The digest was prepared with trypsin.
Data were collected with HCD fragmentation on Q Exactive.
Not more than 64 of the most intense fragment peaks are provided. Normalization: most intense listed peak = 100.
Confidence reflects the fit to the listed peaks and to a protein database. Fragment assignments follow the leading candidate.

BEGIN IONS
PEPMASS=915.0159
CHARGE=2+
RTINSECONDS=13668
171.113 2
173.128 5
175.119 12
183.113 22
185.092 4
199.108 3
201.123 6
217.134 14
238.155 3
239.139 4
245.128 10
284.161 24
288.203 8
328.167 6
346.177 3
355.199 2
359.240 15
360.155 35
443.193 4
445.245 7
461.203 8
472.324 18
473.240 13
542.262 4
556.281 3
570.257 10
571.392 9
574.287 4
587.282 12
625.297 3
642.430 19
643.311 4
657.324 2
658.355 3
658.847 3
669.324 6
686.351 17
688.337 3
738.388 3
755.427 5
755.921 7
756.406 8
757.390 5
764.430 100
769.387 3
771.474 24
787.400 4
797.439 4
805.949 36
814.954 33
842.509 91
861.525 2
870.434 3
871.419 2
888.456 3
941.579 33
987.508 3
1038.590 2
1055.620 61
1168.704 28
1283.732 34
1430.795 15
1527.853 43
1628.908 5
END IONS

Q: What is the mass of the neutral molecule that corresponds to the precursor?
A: 1828.017 Da, i.e. (m/z − 1.00728) × 2.

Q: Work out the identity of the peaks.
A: 175.119 [y1], 288.203 [y2], 359.240 [y3], 472.324 [y4], 571.392 [y5], 642.430 [y6], 771.474 [y7], 842.509 [y8], 941.579 [y9], 1055.620 [y10], 1168.704 [y11], 1283.732 [y12], 1430.795 [y13], 1527.853 [y14], 764.430 [y14++], 1628.908 [y15], 814.954 [y15++], 201.123 [b2], 987.508 [b9], 1038.590 [y10-NH3], 755.427 [y14-H2O++], 755.921 [y14-NH3++], 805.949 [y15-H2O++], 183.113 [b2-H2O], 284.161 [b3-H2O], 643.311 [b6-H2O], 870.434 [b8-H2O], 871.419 [b8-NH3], 173.128 [a2], 171.113 [internal-VA], 199.108 [internal-TP], 217.134 [internal-PF-CO], 245.128 [internal-PF], 328.167 [internal-TPF-H2O], 346.177 [internal-TPF], 360.155 [internal-PFD], 461.203 [internal-TPFD], 473.240 [internal-PFDL], 587.282 [internal-PFDLN], 686.351 [internal-PFDLNV]

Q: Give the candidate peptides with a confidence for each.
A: VTTPFDLNVAEAVLALR
Confidence in the match: 99%

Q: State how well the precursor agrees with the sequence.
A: The theoretical m/z is 915.0120, which gives an error of +4.3 ppm.